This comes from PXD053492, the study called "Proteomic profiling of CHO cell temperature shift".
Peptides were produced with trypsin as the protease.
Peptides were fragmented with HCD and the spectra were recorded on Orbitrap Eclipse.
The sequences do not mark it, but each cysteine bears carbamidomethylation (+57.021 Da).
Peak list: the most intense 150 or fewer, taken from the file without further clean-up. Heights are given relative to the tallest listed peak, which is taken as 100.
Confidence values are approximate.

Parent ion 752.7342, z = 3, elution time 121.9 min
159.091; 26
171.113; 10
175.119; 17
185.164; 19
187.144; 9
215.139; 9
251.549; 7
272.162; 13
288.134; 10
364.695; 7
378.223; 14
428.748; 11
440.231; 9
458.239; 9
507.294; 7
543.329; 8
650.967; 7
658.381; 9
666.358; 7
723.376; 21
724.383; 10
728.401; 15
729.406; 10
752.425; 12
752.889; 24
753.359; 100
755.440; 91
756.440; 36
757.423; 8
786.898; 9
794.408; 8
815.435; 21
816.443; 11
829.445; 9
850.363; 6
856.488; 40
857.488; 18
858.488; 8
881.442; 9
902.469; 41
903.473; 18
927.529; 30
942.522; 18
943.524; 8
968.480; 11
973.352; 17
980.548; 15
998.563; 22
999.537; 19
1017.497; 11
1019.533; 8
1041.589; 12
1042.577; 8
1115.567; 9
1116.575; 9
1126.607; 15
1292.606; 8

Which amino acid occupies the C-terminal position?
Arginine, written R.

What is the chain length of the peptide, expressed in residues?
The peptide is 20 residues long.

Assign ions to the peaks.
y1 +R at 175.12; y5 at 658.38; y6 +P at 755.44; y6^2 at 378.22; y7 +T at 856.49; y7^2 at 428.75; y8 +A at 927.53; y9 +A at 998.56; y10 +Q at 1126.61; y13^2 +DTL at 728.40; b2 +GL at 171.11; b3 +T at 272.16; b4 +W at 458.24; b9 at 1017.50; y9-H2O at 980.55; b4-H2O at 440.23; internal LT-CO at 187.14; internal LT at 215.14; internal TW at 288.13; Imm-W at 159.09; y6 13C at 756.44; y7 13C at 857.49; y7 13C2 at 858.49

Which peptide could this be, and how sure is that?
GLTWLTEDTLQAATPLQIER (confidence 0.99)
Probable co-eluting peptide: VLGPLADYLVVNVSSPNTAGLR, 3+, precursor 752.42. Ions: y8 at 815.44; b8 at 829.45; y9 at 902.47; b9 at 942.52